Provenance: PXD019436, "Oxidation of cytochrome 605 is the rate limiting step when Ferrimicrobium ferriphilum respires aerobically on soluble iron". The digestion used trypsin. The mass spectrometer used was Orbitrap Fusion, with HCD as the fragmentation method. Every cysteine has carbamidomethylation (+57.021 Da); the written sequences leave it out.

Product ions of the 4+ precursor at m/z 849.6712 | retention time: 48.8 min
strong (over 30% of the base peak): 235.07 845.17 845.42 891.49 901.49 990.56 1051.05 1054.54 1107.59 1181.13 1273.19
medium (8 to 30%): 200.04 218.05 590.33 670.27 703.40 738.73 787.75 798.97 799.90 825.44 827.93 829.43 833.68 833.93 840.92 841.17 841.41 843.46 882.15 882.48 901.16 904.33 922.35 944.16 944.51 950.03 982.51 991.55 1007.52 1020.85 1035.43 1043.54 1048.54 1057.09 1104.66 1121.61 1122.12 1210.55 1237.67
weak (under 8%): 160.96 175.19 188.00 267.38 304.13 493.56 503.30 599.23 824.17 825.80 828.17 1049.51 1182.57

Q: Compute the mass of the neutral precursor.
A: It is 3394.656 Da, since (m/z − 1.00728) × 4 gives that value.

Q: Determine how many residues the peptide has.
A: Number of residues: 32.

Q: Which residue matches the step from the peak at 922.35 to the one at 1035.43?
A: The distance between the peaks is 113.08, which fits the residue mass of leucine or isoleucine (L/I), 113.08.

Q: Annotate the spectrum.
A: 235.07 is b2; 503.30 is y5; 590.33 is y6; 703.40 is y7; 738.73 is y21^3+; 787.75 is y22^3+; 825.44 is y23^3+; 845.17 is prec-H2O^4+; 845.42 is prec-NH3^4+; 882.15 is y25^3+; 882.48 is y25^3+ isotope; 891.49 is y9; 901.16 is y26^3+; 901.49 is y26^3+ isotope; 904.33 is b9-H2O; 922.35 is b9; 944.16 is y27^3+; 950.03 is y18^2+; 982.51 is y28^3+; 990.56 is y10; 1007.52 is y19^2+; 1020.85 is y29^3+; 1035.43 is b10; 1051.05 is y20^2+; 1054.54 is y30^3+; 1107.59 is y21^2+; 1181.13 is y22^2+; 1237.67 is y23^2+; 1273.19 is y24^2+

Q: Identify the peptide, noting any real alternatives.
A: SM(+15.99)TDDEGVAIFISDTSDKLNHLVSTLSTAGVR
How sure: 99%

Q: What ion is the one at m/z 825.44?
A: m/z 825.44 is due to y23^3+, that is, the last 23 residues (IFISDTSDKLNHLVSTLSTAGVR), charge 3+.

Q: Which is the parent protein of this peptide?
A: Uncharacterized protein (FEAC_05030, A0A0D8FX19), residues 59 to 90.

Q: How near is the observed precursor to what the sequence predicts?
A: Referenced to the computed m/z of 849.6713, the error is -0.2 ppm.